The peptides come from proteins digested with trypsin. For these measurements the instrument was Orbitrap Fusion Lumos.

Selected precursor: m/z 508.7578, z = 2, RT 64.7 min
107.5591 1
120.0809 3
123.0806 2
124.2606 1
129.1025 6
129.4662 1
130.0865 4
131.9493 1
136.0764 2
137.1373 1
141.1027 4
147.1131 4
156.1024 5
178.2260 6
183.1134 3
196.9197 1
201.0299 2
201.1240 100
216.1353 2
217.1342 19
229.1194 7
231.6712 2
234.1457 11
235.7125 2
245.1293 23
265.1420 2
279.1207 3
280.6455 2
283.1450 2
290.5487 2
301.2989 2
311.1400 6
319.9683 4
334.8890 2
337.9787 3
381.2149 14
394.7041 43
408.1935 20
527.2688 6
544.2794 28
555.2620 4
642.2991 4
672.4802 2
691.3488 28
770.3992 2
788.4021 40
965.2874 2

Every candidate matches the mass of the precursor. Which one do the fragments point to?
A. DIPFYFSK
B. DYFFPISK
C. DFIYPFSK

Option A. b and y ion matches: 8 for A, 2 for B and 3 for C.

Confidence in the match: almost certain, 99%
Assigned peaks: 147.11 y1, 234.15 y2, 381.21 y3, 544.28 y4, 691.35 y5, 788.40 y6, 394.70 y6(2+), 229.12 b2, 129.10 y1-H2O, 130.09 y1-NH3, 216.14 y2-H2O, 201.12 a2, 217.13 PF-CO internal, 245.13 PF internal, 283.15 FY-CO internal, 311.14 FY internal, 408.19 PFY internal, 555.26 PFYF internal, 642.30 PFYFS internal, 120.08 imm. F, 136.08 imm. Y